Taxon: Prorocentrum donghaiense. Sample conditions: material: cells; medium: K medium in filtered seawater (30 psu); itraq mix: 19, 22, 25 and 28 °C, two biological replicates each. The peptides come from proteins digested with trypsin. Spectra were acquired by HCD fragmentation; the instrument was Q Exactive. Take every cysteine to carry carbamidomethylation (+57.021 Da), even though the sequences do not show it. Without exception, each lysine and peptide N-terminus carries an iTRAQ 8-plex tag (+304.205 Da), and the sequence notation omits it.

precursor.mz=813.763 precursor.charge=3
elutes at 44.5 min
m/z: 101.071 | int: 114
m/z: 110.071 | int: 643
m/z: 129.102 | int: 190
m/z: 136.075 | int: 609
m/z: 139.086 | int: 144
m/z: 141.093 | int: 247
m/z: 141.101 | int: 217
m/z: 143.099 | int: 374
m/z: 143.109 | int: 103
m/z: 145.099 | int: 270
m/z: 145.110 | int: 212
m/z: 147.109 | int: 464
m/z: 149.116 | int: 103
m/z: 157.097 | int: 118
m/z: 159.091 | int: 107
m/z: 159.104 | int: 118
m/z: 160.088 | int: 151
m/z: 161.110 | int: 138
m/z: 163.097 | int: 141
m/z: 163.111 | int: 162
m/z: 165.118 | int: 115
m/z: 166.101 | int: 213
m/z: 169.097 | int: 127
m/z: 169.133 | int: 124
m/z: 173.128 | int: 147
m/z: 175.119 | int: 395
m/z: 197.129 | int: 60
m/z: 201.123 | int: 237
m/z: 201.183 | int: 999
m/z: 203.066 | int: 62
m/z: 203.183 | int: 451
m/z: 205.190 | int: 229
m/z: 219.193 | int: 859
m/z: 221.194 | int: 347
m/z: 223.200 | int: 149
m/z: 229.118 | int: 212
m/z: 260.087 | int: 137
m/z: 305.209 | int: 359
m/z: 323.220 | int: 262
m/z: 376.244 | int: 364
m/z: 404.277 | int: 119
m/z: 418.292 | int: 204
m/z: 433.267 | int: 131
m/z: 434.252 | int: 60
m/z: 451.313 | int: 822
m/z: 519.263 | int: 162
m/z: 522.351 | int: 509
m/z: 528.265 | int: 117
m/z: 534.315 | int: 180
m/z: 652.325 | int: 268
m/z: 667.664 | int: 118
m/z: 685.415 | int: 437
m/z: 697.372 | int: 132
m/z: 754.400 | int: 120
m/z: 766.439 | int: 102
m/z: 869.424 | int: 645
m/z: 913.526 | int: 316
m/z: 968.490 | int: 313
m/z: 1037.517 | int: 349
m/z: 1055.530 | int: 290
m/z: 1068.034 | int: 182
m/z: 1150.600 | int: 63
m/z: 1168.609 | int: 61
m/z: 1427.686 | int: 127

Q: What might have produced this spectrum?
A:
#1 AGTYGDVSLSDGVVEYAK | 99%

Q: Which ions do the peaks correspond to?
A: 451.313 = y1, 522.351 = y2, 685.415 = y3, 913.526 = y5, 376.244 = b1, 433.267 = b2, 534.315 = b3, 697.372 = b4, 754.400 = b5, 869.424 = b6, 968.490 = b7, 1055.530 = b8, 1168.609 = b9, 1427.686 = b12, 1037.517 = b8-H2O, 1150.600 = b9-H2O, 260.087 = internal-SDG, 136.075 = Imm-Y, 305.209 = tag ion

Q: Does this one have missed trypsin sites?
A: No missed cleavages.

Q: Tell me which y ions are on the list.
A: y1, y2, y3 and y5.

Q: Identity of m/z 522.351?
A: m/z 522.351 represents y2, namely the last 2 residues (AK), charge 1+.